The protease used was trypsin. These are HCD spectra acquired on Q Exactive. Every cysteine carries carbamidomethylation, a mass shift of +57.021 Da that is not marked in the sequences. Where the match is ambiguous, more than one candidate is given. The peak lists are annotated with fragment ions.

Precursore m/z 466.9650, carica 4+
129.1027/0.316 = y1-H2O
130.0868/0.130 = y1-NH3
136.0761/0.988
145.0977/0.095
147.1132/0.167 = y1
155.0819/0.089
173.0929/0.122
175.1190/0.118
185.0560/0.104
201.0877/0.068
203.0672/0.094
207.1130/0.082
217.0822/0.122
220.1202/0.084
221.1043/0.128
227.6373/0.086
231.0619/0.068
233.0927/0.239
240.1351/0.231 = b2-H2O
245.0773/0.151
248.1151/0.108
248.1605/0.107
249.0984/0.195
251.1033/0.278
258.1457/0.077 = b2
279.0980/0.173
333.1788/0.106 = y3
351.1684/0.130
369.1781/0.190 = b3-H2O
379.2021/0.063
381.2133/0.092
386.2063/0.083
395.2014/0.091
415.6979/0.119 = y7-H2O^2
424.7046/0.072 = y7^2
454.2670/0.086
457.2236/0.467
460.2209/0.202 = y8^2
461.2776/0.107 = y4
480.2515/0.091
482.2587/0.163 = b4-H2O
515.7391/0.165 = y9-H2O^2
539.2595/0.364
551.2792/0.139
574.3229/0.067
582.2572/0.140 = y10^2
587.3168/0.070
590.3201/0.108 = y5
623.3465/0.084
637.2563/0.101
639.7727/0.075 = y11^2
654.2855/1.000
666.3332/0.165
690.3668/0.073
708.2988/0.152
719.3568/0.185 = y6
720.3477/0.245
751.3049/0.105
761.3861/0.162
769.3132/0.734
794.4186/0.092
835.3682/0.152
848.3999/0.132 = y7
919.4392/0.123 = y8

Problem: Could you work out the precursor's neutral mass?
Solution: Multiplying (m/z − 1.00728) by 4 gives a neutral mass of 1863.831 Da.

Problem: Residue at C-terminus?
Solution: Residue: lysine (K).

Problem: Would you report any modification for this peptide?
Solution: None.

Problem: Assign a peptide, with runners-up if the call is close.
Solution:
1. EKEISDDEAEEEKGEK, probability 0.99

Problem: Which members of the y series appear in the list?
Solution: y1, y3, y4, y5, y6, y7, y8, y10 and y11.